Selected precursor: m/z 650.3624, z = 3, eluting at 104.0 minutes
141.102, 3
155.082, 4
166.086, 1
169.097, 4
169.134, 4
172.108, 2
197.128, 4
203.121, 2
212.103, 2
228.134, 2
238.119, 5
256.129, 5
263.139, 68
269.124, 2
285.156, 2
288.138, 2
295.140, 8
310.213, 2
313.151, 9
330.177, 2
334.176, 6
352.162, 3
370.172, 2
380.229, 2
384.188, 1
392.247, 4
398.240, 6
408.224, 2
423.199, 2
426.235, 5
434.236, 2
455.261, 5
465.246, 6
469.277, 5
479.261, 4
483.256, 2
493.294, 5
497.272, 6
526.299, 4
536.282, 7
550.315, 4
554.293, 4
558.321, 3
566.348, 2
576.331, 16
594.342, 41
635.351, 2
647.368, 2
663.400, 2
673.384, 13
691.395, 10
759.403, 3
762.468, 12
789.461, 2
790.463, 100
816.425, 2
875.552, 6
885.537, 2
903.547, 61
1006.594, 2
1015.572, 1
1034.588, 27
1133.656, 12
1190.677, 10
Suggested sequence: (tmtpro)-STTPVIMVGPGTGIAPF (confidence 99%)
PTMs: a TMTpro tag on the N-terminus; Formula: C83[13C]7H146N18[15N]2O25S; Precursor mass error: -0.5 ppm; Matched intensity: 84%; Cleavages seen: 12 of 16; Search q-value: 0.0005; Species: Rattus norvegicus; Observed mass: 1948.065 Da; Order not fixed by the main ion series: P10-I14
Explained peaks: int(AP-CO) (141.102); int(GP) (155.082); y1 (166.086); int(AP) (169.097); int(PV-CO) (169.134); int(PV) (197.128); int(GPG) (212.103); int(PGT-H2O) (238.119); int(PGT) (256.129); y2 (263.139); int(MVG) (288.138); int(PVI) (310.213); int(GPGT) (313.151); y3 (334.176); b1 (392.247); int(PGTGI) (426.235); b2 (493.294); int(PGTGIA) (497.272); a3 (566.348); b3-H2O (576.331); b3 (594.342); a4 (663.400); b4-H2O (673.384); b4 (691.395); y8 (759.403); a5 (762.468); b5 (790.463); y9 (816.425); a6 (875.552); b6-H2O (885.537); b6 (903.547); a7 (1006.594); b7 (1034.588); b8 (1133.656); b9 (1190.677)

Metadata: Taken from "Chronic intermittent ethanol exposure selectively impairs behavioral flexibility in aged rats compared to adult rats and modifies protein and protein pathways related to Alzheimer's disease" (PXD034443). This sample is of Rattus norvegicus origin. Sample details: material: hippocampus; time: young adult (8 weeks old at start); tmt mix: ethanol gavage and water gavage rats; fraction: 11. Protein digestion was performed with trypsin. Mass spectrometer: Q Exactive HF.